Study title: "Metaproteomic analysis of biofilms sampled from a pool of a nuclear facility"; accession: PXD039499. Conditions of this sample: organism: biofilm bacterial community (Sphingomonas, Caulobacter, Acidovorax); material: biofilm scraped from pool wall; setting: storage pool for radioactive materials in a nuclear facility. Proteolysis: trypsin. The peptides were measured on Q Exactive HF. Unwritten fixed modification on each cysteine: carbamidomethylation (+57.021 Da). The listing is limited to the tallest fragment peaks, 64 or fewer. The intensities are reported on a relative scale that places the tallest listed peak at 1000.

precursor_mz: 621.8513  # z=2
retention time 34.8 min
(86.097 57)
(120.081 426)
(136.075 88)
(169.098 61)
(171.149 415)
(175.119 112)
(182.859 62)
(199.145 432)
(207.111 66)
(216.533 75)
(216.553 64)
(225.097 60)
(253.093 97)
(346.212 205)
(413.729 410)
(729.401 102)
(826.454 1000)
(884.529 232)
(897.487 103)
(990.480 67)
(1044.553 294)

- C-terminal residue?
  R, that is, arginine.

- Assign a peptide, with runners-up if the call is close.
  VVFAPAQQNLR (99%)

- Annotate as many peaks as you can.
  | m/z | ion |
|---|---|
| 86.097 | imm(L/I) |
| 120.081 | imm(F) |
| 169.098 | internal-AP |
| 171.149 | a(2) |
| 175.119 | y(1) |
| 199.145 | b(2) |
| 346.212 | b(3) |
| 413.729 | y(7)++ |
| 729.401 | y(6) |
| 826.454 | y(7) |
| 897.487 | y(8) |
| 1044.553 | y(9) |